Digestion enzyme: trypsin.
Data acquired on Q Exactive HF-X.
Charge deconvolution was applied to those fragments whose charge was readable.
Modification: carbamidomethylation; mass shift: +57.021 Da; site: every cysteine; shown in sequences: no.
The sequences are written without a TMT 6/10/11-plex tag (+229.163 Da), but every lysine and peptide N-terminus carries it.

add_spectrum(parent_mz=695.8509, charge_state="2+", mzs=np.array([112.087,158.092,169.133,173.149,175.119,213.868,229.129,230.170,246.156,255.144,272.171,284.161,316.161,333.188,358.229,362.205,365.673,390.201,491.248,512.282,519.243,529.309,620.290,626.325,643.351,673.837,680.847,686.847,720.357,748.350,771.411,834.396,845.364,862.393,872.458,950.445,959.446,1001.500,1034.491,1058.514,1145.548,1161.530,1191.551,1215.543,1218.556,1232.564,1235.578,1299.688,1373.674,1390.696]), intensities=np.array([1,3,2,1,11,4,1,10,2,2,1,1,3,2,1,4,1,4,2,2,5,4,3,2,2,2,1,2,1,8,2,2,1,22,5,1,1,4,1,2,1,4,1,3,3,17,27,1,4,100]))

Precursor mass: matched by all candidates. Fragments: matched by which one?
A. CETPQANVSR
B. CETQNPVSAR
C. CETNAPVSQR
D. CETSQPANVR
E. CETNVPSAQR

Answer: B

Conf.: 0.99
What each peak is:
112.087: Imm-R-NH3
158.092: y1-NH3
175.119: y1
229.129: y2-NH3
230.170: tag ion
246.156: y2
284.161: internal PVS
316.161: y3-NH3
333.188: y3
362.205: a1
390.201: b1
491.248: a2
512.282: y5-NH3
519.243: b2
529.309: y5
620.290: b3
626.325: y6-NH3
643.351: y6
686.847: p-H2O++
720.357: a4
748.350: b4
771.411: y7
834.396: a5
845.364: b5-NH3
862.393: b5
872.458: y8
959.446: b6
1001.500: y9
1058.514: b7
1145.548: b8
1390.696: p